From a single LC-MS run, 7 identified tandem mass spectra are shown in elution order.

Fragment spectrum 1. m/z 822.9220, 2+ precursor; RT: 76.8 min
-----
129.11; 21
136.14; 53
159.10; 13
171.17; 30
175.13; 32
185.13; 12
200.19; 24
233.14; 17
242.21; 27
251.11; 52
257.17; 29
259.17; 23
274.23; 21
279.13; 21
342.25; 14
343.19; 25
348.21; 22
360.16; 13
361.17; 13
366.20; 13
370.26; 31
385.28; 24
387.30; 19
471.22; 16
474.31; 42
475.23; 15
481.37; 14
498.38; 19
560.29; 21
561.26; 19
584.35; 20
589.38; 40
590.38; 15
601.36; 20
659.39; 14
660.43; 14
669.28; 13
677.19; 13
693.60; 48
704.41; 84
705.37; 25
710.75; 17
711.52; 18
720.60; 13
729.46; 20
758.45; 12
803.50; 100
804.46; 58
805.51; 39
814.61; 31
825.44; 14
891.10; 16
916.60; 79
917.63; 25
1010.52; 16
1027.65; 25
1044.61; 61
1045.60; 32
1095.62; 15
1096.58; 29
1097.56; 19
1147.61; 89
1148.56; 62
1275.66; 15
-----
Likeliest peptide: LGAQQCQLVDDSLVR - 0.90
Assignments:
803.50,y7+
1147.61,y10+
704.41,y6+
916.60,y8+
1148.56,y10+ isotope
1044.61,y9+
804.46,y7+ isotope
474.31,y4+
589.38,y5+
175.13,y1+
1045.60,y9+ isotope
370.26,b4+
171.17,b2+
257.17,y2-NH3+
242.21,b3+
917.63,y8+ isotope
705.37,y6+ isotope
274.23,y2+
729.46,b7+
584.35,b6-NH3+
601.36,b6+
387.30,y3+
498.38,b5+
590.38,y5+ isotope
475.23,y4+ isotope
1275.66,y11+
342.25,a4+
481.37,b5-NH3+
825.44,b8-NH3+

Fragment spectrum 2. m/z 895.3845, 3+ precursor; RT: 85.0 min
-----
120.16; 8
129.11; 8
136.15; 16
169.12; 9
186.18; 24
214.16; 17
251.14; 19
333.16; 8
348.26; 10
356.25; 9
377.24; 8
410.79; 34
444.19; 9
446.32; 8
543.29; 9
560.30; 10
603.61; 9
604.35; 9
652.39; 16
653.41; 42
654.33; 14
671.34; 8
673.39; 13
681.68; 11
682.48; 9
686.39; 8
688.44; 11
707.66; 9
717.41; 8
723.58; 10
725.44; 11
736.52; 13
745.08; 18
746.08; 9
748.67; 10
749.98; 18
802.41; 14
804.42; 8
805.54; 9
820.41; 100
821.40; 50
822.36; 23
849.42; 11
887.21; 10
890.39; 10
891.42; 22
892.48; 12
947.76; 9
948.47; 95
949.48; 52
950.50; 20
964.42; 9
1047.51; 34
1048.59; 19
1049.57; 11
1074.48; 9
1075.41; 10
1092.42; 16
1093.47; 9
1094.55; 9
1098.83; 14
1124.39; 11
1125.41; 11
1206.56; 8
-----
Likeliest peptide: NVGSFDNNDENVGSGMVGAPACGDVMK - 0.90
Assignments:
820.41,y8+
948.47,y10+
949.48,y10+ isotope
821.40,y8+ isotope
1047.51,y11+
410.79,y8++
186.18,a2+
891.42,y9+
1048.59,y11+ isotope
745.08,b15-H2O++
214.16,b2+
652.39,y6+
1092.42,b10+
802.41,y8-H2O+
892.48,y9+ isotope
725.44,b14++
1075.41,b10-NH3+
1093.47,b10+ isotope
1074.48,b10-H2O+
377.24,y3+
446.32,y9++
1206.56,b11+
129.11,y1-H2O+
120.16,F immonium

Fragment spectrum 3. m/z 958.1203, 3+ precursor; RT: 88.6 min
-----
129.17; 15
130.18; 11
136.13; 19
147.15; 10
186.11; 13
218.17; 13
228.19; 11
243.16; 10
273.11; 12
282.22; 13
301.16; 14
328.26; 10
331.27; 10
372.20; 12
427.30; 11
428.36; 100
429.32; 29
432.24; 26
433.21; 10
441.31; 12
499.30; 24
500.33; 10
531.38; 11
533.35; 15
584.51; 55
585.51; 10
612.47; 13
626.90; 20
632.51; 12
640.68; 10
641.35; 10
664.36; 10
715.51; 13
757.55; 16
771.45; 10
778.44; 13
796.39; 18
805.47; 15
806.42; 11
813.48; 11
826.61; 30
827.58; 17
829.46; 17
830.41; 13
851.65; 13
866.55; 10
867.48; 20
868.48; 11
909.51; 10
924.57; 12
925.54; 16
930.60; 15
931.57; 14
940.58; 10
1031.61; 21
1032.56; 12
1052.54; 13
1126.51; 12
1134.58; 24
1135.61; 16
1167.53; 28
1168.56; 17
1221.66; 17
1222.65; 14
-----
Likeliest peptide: GANFDKYAGQDIVSNASCTTNCLAPLAK - 0.90
Assignments:
428.36,y4+
584.51,b11++
826.61,b16++
429.32,y4+ isotope
1167.53,b11+
1134.58,y11+
499.30,y5+
1031.61,y10+
867.48,b8+
136.13,Y immonium
796.39,b7+
1221.66,y12+
829.46,y8+
1168.56,b11+ isotope
1135.61,y11+ isotope
930.60,y9+
129.17,b2+ or y1-H2O+
1222.65,y12+ isotope
1052.54,b10+
218.17,y2+
778.44,b7-H2O+
612.47,y6+
715.51,y7+
372.20,b4-H2O+
1032.56,y10+ isotope
924.57,b9+
868.48,b8+ isotope
243.16,b3+
147.15,y1+
331.27,y3+
500.33,y5+ isotope

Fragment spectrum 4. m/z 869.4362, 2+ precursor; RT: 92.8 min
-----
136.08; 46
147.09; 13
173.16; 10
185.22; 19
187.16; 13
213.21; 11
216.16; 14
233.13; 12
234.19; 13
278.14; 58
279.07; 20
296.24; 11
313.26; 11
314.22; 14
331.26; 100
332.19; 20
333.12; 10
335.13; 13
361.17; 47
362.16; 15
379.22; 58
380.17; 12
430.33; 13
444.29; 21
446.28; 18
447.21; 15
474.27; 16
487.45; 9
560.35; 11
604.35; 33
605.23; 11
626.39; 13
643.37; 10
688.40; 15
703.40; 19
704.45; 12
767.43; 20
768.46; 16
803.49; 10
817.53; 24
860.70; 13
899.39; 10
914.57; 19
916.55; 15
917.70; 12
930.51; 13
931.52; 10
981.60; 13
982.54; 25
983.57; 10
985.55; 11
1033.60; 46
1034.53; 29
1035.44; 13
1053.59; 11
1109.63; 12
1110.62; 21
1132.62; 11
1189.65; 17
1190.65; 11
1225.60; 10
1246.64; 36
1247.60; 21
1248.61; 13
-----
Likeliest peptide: YNTLGGVCLNVGCIPSK - 0.90
Assignments:
331.26,y3+
278.14,b2+
379.22,b3+
361.17,b3-H2O+
1033.60,y10+
1246.64,y13+
604.35,y6+
1034.53,y10+ isotope
817.53,y8+
1247.60,y13+ isotope
444.29,y4+
703.40,y7+
1189.65,y12+
474.27,b4-H2O+
688.40,b7-NH3+
216.16,y2-H2O+
314.22,y3-NH3+
860.70,precursor-H2O++
930.51,y9+
147.09,y1+
234.19,y2+
380.17,b3+ isotope
1190.65,y12+ isotope
1132.62,y11+
605.23,y6+ isotope
313.26,y3-H2O+
931.52,y9+ isotope

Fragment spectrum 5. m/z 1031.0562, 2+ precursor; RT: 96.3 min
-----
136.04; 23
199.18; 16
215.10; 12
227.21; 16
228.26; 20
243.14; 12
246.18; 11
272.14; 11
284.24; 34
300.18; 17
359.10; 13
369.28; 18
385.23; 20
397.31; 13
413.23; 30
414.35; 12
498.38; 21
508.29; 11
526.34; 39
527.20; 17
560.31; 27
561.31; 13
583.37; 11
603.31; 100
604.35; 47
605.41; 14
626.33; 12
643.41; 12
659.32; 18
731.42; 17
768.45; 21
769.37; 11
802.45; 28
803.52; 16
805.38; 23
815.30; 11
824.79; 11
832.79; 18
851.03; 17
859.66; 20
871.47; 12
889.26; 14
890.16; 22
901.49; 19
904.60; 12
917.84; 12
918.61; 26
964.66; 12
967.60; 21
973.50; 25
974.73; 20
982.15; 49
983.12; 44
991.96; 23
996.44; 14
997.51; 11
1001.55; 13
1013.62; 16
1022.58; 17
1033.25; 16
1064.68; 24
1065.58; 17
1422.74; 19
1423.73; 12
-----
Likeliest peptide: LLGLEIGADDYVAKPFSPR - 0.99
Assignments:
603.31,y5+
604.35,y5+ isotope
526.34,b5+
284.24,b3+
802.45,y7+
1064.68,y9+
136.04,Y immonium
768.45,y14++
498.38,a5+
901.49,y8+
1422.74,y13+
369.28,a4+
731.42,y6+
527.20,b5+ isotope
1065.58,y9+ isotope
199.18,a2+
227.21,b2+
803.52,y7+ isotope
359.10,y3+
397.31,b4+
1423.73,y13+ isotope
272.14,y2+
508.29,b5-H2O+

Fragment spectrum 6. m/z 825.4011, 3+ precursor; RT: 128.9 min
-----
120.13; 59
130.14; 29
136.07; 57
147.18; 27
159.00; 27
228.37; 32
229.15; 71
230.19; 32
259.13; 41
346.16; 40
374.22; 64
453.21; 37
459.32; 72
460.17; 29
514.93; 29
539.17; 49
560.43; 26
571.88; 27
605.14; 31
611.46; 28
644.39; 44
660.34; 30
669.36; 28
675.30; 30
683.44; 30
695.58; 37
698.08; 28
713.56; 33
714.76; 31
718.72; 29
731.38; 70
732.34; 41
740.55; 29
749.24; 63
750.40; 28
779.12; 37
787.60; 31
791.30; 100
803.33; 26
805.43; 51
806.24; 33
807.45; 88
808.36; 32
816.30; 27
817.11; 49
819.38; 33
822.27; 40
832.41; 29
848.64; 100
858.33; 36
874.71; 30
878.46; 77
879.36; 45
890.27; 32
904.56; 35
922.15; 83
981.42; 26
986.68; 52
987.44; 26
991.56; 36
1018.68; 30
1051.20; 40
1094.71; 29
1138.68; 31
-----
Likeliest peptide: [Gln->pyro-Glu]-QYVEEFDGNIASFIFSGKPGTGK - 0.99
Assignments:
791.30,y16++
848.64,y17++
922.15,y18++
878.46,y9+
459.32,y5+
731.38,y8+
374.22,b3+
120.13,F immonium
136.07,Y immonium
986.68,y19++
879.36,y9+ isotope
644.39,y7+
732.34,y8+ isotope
346.16,a3+
1051.20,y20++
991.56,y10+
819.38,precursor-H2O+++
1138.68,y11+
460.17,y5+ isotope
130.14,y1-NH3+
147.18,y1+

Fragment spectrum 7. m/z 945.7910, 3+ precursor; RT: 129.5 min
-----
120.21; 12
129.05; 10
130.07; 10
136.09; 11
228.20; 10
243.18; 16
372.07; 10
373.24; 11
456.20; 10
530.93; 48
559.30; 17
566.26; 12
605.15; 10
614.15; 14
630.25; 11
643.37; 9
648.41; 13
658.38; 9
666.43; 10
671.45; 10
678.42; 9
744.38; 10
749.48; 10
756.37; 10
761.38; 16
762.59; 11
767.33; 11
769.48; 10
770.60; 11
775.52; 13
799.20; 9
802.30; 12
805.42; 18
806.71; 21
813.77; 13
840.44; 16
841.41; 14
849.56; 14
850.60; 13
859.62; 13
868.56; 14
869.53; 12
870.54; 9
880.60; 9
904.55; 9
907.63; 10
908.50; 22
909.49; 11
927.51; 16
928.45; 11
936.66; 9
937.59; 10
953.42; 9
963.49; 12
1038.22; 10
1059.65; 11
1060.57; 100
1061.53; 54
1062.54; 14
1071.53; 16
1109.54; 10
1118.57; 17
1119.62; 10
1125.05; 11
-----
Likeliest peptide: EIFEELFPLPSAAECVPGGPSVACSSAK - 0.90
Assignments:
1060.57,y12+
1061.53,y12+ isotope
530.93,y12++
908.50,b7+
1118.57,b9+
761.38,b6+
243.18,b2+
849.56,y9+
859.62,y19++
648.41,b5+
963.49,y11+
566.26,y6+
120.21,F immonium
909.49,b7+ isotope
767.33,y17++
1119.62,b9+ isotope
1038.22,y22++

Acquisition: The digest was prepared with trypsin. MS instrument: Orbitrap Fusion | fragmentation: HCD. Fragment m/z values are accurate only to about 0.5.